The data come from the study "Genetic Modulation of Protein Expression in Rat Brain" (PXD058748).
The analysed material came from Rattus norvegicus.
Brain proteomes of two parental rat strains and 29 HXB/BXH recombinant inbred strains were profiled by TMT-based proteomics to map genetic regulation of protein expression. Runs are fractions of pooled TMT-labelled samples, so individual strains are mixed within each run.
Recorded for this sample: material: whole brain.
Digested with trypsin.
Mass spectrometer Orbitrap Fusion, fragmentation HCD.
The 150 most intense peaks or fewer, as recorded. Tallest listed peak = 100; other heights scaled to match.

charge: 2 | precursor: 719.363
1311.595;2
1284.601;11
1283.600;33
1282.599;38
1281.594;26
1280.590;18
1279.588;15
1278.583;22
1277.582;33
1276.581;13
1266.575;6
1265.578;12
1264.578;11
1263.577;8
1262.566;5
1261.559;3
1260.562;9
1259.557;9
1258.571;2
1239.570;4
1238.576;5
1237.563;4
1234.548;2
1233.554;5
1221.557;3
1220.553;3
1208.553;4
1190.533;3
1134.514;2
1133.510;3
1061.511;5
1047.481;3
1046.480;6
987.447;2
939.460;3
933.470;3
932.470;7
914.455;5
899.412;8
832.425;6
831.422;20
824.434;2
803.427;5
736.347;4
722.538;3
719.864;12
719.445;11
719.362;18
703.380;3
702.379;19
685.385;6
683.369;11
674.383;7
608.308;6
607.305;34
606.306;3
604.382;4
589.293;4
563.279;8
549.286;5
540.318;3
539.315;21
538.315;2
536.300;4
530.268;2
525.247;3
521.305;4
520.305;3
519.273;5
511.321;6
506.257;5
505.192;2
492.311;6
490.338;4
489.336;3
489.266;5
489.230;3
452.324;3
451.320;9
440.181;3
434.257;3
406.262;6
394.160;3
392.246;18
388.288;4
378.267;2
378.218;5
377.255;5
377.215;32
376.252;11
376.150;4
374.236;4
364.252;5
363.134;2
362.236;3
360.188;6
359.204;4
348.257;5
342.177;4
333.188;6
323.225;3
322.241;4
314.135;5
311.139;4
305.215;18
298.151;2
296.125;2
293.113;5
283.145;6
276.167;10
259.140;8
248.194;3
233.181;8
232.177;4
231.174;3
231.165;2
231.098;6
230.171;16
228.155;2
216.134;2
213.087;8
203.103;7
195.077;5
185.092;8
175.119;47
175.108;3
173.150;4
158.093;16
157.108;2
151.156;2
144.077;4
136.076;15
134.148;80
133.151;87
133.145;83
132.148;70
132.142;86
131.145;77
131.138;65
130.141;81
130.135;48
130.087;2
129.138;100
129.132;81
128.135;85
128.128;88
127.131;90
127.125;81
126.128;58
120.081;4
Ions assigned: {"175.119": "y1", "276.167": "y2", "377.215": "y3", "506.257": "y4", "607.305": "y5", "736.347": "y6", "899.412": "y7", "1046.480": "y8", "392.246": "b1", "539.315": "b2", "702.379": "b3", "831.422": "b4", "932.470": "b5", "1061.511": "b6", "157.108": "y1-H2O", "158.093": "y1-NH3", "259.140": "y2-NH3", "359.204": "y3-H2O", "360.188": "y3-NH3", "489.230": "y4-NH3", "589.293": "y5-H2O", "521.305": "b2-H2O", "914.455": "b5-H2O", "364.252": "a1", "511.321": "a2", "674.383": "a3", "803.427": "a4", "719.362": "precursor(2+)", "376.150": "internal YET-H2O", "394.160": "internal YET", "440.181": "internal FYE", "120.081": "imm F", "136.076": "imm Y", "305.215": "tag ion", "126.128": "reporter ion", "127.125": "reporter ion", "127.131": "reporter ion", "128.128": "reporter ion", "128.135": "reporter ion", "129.132": "reporter ion", "129.138": "reporter ion", "130.135": "reporter ion", "130.141": "reporter ion", "131.138": "reporter ion", "131.145": "reporter ion", "132.142": "reporter ion", "132.148": "reporter ion", "133.145": "reporter ion", "133.151": "reporter ion", "134.148": "reporter ion", "378.218": "y3+i", "540.318": "b2+i", "608.308": "y5+i", "703.380": "b3+i", "719.864": "precursor(2+)+i", "832.425": "b4+i", "933.470": "b5+i", "1047.481": "y8+i"}
Match: [+304.2071]-SFYETETTR
Certainty: 0.99
Calculated monoisotopic mass: 1436.7108 Da; Explained intensity: 73%; Bond coverage: 8 of 8; Neutral mass: 1436.711 Da; Residues whose order the peaks leave open: none